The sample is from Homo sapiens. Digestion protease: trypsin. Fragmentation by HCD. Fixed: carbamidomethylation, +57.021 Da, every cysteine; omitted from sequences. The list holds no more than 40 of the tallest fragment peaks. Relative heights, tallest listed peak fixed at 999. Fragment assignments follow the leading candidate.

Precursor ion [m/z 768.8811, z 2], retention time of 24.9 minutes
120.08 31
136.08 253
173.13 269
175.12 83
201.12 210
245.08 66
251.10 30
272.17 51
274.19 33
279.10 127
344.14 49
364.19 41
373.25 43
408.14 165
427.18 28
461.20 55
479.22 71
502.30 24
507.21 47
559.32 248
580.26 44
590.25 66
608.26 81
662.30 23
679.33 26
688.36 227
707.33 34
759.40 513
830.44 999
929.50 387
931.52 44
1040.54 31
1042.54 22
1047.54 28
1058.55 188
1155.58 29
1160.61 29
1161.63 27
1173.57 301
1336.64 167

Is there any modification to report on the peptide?
Modified: yes (deamidation on Q9).

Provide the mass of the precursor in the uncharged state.
1535.748 Da, i.e. (m/z − 1.00728) × 2.

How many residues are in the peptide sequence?
Residue count: 14.

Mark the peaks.
136.08 -> immonium Y, 173.13 -> a2, 175.12 -> y1, 201.12 -> b2, 245.08 -> internal-DE, 251.10 -> internal-YD-CO, 274.19 -> y2, 279.10 -> internal-YD, 344.14 -> internal-DEV, 364.19 -> b3, 373.25 -> y3, 408.14 -> internal-YDE, 461.20 -> b4-H2O, 479.22 -> b4, 502.30 -> y4, 507.21 -> internal-YDEV, 559.32 -> y5, 580.26 -> a5, 590.25 -> b5-H2O, 608.26 -> b5, 679.33 -> a6, 688.36 -> y6, 707.33 -> b6, 759.40 -> y7, 830.44 -> y8, 929.50 -> y9, 1040.54 -> y10-H2O, 1058.55 -> y10, 1173.57 -> y11, 1336.64 -> y12

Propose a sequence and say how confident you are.
SLYDEVAAQ[Deamidated]GEVVR (prob. 0.99)